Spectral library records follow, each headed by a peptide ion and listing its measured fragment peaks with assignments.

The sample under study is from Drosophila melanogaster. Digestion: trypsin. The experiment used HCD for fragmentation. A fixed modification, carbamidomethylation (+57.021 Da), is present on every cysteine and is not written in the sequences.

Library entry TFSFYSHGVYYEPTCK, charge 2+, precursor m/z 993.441
120.082 93 imm. F
129.103 210 y_1-H2O
130.087 89 y_1-NH3
136.076 175 imm. Y
147.113 124 y_1
175.120 99
180.558 63
210.777 117
210.789 999
210.802 197
210.811 245
210.819 196
210.828 114
210.837 72
215.140 102
221.130 237 a_2
243.135 94
249.125 145 b_2
257.722 61
303.387 94
303.409 202
307.144 240 y_2
318.145 71 b_3-H2O
336.158 80 b_3
341.127 105
387.154 100
408.192 80 y_3
465.216 72 b_4-H2O
487.235 179 y_4-H2O
505.246 608 y_4
616.276 118 y_5-H2O
695.370 62
748.351 62
749.333 118
797.351 122 y_6
831.466 59
836.277 60
842.388 65 a_7
856.242 59
870.380 76 b_7
927.405 101 b_8
960.417 156 y_7
1026.471 81 b_9
1031.679 80
1042.522 64
1066.388 89
1081.652 61
1116.507 216 y_9
1179.428 95
1180.434 119
1189.533 73 b_10
1253.560 131 y_10
1324.594 64
1340.599 174 y_11
1352.598 70 b_11
1366.497 78
1375.691 79
1400.704 72
1423.536 159
1476.474 65
1481.643 191 b_12
1503.662 65 y_12
1640.744 68
1861.173 64
Posterior probability: 0.99

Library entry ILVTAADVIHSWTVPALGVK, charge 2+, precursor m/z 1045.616
110.072 70 imm. H
120.082 68
129.103 177 y_1-H2O
130.087 99 y_1-NH3
136.076 83
147.114 155 y_1
169.098 87 internal-PA
186.125 57
199.181 199 a_2
200.140 50
227.177 482 b_2
246.182 54 y_2
268.167 63 internal-VPA
303.204 229 y_3
303.399 247
325.188 55
326.245 84 b_3
339.205 135 internal-PALG
341.220 117 internal-ALGV
359.158 85 internal-TAAD
367.236 48
381.251 65 internal-VPAL
385.247 59 internal-LVTA
409.283 60 b_4-H2O
410.279 62
416.289 158 y_4
427.294 58 b_4
438.273 151 internal-PALGV
456.284 56
458.226 72
480.320 74 b_5-H2O
487.327 59 y_5
498.331 51 b_5
571.312 59
584.379 999 y_6
611.295 55
666.384 69 b_7-H2O
670.380 50
673.993 73
683.452 120 y_7
684.395 212 b_7
765.455 79 b_8-H2O
783.467 110 b_8
784.492 118 y_8
882.990 55 y_17 2+
932.524 63 y_18 2+
970.578 162 y_9
1033.612 90 b_10
1037.103 58 precursor-NH3 2+
1057.610 327 y_10
1120.645 100 b_11
1163.587 48
1176.655 49 y_11-H2O
1194.669 453 y_11
1307.751 242 y_12
1389.752 86 b_13-H2O
1406.813 54 y_13
1407.789 77
1488.815 112
1489.839 122
1506.839 107 b_14
1521.844 82 y_14
1522.846 94 y_14 13C
1592.879 86 y_15
Posterior probability: 0.90

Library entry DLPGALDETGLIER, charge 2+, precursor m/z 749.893
104.054 107
120.081 268
129.103 153
136.076 524
155.082 281
157.134 126
171.114 161
175.120 160 y_1
185.129 151
187.145 120
197.129 121
199.181 129
200.104 135
201.124 389 a_2
215.140 110
226.119 626 internal-PGA
227.177 154
228.136 149
229.119 165 b_2
242.151 251 internal-GAL
254.150 200 internal-TGL-H2O
268.167 107 internal-LPG
269.125 490
272.161 195 internal-TGL
279.135 113
279.171 192
287.136 145 y_2-NH3
295.141 121
303.387 131
303.409 201
311.173 212
311.209 139
313.188 112
330.178 138
334.141 149
339.205 235 internal-LPGA
340.163 711
342.179 123
343.199 130
355.199 140
358.173 999
367.236 129
382.210 704
400.221 171 y_3-NH3
408.226 303
425.253 109
426.236 380 a_5
443.263 381
447.225 165
453.247 679
454.226 261 b_5
471.258 883
556.348 106
566.331 126
584.343 161
587.353 187 y_5
635.837 536 y_12 2+
688.403 283 y_6
817.444 391 y_7
932.473 572 y_8
1045.556 358 y_9
1116.594 203 y_10
1173.618 358 y_11
1270.668 234 y_12
Posterior probability: 0.99

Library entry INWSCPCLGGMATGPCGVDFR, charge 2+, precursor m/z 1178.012
118.048 85
121.181 82
129.103 117
133.044 148 imm. C(cam)
147.512 87
152.571 92
155.694 74
159.092 450 imm. W
175.120 187 y_1
201.501 88
212.138 86
228.135 523 b_2
230.060 90
257.744 81
258.092 200 internal-CP
259.104 84
273.136 172 internal-NW-CO
301.131 118 internal-NW
303.384 181
303.405 994
322.189 921 y_2
369.194 141
414.216 294 b_3
416.140 174
433.784 95
437.215 272 y_3
439.173 105
457.187 180
483.236 140 b_4-H2O
485.065 99
501.248 131 b_4
528.134 99
530.822 104
531.206 91 internal-WSCP
540.263 110
593.306 142 y_5
616.257 88 internal-PCLGGM
643.272 138 b_5-H2O
673.465 335
687.297 96
752.424 131
850.392 204 y_7
907.420 506 y_8
1008.462 439 y_9
1027.594 126
1079.499 557 y_10
1211.527 116
1267.558 252 y_12
1301.776 155
1324.585 999 y_13
1437.673 208 y_14
1502.842 157
1694.758 990 y_16
1854.771 139 y_17
2205.796 115
Posterior probability: 0.99